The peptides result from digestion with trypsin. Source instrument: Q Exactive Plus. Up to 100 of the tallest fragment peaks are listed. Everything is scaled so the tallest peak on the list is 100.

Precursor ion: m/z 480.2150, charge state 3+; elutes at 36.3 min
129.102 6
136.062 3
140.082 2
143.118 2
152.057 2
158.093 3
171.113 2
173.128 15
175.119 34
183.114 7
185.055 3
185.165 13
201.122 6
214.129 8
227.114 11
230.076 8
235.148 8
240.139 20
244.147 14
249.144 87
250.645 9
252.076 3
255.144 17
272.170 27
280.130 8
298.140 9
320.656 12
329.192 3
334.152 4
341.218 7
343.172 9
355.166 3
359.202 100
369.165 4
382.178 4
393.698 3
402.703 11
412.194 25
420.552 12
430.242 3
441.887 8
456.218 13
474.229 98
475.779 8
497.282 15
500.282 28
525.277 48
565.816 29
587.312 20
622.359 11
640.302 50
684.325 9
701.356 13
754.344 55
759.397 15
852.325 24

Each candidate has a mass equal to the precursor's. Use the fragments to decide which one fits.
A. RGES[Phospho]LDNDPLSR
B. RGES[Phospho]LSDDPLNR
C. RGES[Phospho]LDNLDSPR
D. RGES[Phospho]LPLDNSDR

Answer: C
Ion types: b and y; matched: 6 for A, 3 for B, 9 for C and 3 for D.

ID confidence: almost certain, 99%
Assignments:
  359.202 y3
  474.229 y4
  754.344 b7-H3PO4
  640.302 b6-H3PO4
  525.277 b5-H3PO4
  175.119 y1
  272.170 y2
  412.194 b4-H3PO4
  852.325 b7
  587.312 y5
  255.144 y2-NH3
  701.356 y6
  456.218 y4-H2O
  320.656 b6-H3PO4^2
  684.325 y6-NH3
  343.172 b3
  214.129 b2
  230.076 int. DN
  158.093 y1-NH3